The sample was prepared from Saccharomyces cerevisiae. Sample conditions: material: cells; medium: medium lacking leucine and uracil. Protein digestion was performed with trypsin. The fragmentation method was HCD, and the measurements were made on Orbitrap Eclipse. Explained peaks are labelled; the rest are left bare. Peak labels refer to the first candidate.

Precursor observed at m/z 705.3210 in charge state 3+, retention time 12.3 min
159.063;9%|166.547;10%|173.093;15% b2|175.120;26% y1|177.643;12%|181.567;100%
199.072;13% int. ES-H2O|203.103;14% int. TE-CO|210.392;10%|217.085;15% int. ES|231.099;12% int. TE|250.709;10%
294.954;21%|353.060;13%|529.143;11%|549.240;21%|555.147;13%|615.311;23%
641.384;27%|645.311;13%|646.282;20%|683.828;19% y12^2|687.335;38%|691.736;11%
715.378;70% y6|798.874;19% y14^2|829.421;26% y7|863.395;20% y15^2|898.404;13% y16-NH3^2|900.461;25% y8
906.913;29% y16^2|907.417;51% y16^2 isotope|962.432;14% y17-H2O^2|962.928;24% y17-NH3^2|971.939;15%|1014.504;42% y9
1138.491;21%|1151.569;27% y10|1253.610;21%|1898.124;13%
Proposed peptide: ATESEETNTHNANPNETVR
Confidence: 99%
Other contenders: none close
Mods: none | Elemental formula: C83H132N28O37 | Calculated mass: 2112.9308 Da | Precursor error: +4.9 ppm | Matched intensity: 52% | Bonds covered: 11 of 18 | Observed mass: 2112.941 Da